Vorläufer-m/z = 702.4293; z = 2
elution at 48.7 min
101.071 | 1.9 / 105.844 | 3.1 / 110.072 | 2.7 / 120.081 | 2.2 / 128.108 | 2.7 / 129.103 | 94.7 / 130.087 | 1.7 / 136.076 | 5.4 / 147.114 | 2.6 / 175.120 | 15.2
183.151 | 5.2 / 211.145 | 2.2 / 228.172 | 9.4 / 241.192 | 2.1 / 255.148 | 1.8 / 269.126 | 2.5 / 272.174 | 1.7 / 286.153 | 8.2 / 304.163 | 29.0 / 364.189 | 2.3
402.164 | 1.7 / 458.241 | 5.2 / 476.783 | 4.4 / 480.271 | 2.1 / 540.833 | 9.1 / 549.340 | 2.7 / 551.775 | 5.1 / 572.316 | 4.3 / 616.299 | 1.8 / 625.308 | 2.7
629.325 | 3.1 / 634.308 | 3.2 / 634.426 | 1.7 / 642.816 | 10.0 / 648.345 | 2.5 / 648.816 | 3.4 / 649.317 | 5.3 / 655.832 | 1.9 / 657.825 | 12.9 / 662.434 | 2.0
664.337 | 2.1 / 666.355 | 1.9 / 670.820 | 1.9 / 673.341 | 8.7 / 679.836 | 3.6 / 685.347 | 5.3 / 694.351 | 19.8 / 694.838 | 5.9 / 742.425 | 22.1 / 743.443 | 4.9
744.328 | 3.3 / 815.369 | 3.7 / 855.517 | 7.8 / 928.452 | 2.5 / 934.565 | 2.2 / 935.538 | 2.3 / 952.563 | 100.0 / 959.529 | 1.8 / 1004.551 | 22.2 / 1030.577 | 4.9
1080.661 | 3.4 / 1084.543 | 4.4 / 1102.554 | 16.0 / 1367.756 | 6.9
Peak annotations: Imm-Q 101.07 | y1 175.12 | y2-NH3 255.15 | y2 272.17 | y9++ 476.78 | y10++ 540.83 | b5 549.34 | y5 572.32 | b6 662.43 | y7 742.43 | y8 855.52 | y9-H2O 934.57 | y9-NH3 935.54 | y9 952.56 | y10 1080.66
Hits: {"[Gln->pyro-Glu]-QLVKPIGLTQAPR": "90%"}
Modifications: cyclisation to pyroglutamate on the N-terminus
Matched intensity: 34%
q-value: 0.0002
Protein match: Mitochondrial ATPase complex subunit ATP10 (ATP10, P18496)
Residues: 39-51

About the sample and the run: Derived from Saccharomyces cerevisiae. Recorded for this sample: material: mitochondria; genotype: fmp40 deletion; method: Orbitrap Exploris 480, DDA positive mode. Digest: trypsin. Ion dissociation was performed by HCD.